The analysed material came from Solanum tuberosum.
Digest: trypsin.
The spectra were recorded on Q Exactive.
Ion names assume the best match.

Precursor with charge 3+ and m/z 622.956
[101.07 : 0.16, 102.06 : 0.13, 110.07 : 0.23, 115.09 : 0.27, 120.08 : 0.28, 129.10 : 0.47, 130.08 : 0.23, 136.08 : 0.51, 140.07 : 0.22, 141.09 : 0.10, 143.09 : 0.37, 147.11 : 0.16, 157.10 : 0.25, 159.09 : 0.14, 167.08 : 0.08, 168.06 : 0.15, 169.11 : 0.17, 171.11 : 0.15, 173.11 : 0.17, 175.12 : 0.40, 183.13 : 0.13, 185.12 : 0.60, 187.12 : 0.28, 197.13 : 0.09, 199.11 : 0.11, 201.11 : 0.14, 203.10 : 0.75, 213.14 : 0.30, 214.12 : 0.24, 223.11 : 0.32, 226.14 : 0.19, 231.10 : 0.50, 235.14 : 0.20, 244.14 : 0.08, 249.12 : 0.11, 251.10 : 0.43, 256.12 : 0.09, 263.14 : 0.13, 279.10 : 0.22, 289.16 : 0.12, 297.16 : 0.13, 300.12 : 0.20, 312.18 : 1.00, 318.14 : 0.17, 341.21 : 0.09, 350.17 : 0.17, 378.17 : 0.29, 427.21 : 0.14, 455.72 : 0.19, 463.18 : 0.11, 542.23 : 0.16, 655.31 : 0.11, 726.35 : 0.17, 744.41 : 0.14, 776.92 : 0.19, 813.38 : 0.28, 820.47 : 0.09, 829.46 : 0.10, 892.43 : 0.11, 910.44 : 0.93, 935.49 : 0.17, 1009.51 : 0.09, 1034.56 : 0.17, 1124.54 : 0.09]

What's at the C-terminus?
R = arginine.

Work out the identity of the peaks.
175.12 (y1+); 312.18 (y2+); 427.21 (y3+); 542.23 (y4+); 655.31 (y5+); 726.35 (y6+); 813.38 (y7+); 910.44 (y8+); 455.72 (y8++); 1009.51 (y9+); 1124.54 (y10+); 231.10 (b2+); 892.43 (y8-H2O+); 300.12 (b3-H2O+); 463.18 (b4-H2O+); 203.10 (a2+); 350.17 (internal SYV); 378.17 (internal VYD); 102.06 (Imm-E); 110.07 (Imm-H); 136.08 (Imm-Y)

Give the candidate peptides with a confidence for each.
TESYVYDVPSAIDDHR
Assignment confidence: confident

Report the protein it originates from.
Glucose acyltransferase (KY290_004417, A0ABQ7WVR2), residues 353 to 368.

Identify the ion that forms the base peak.
mz=312.18; ion=y2+; description=the last 2 residues (HR), charge 1+

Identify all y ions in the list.
y1, y2, y3, y4, y5, y6, y7, y8, y9 and y10.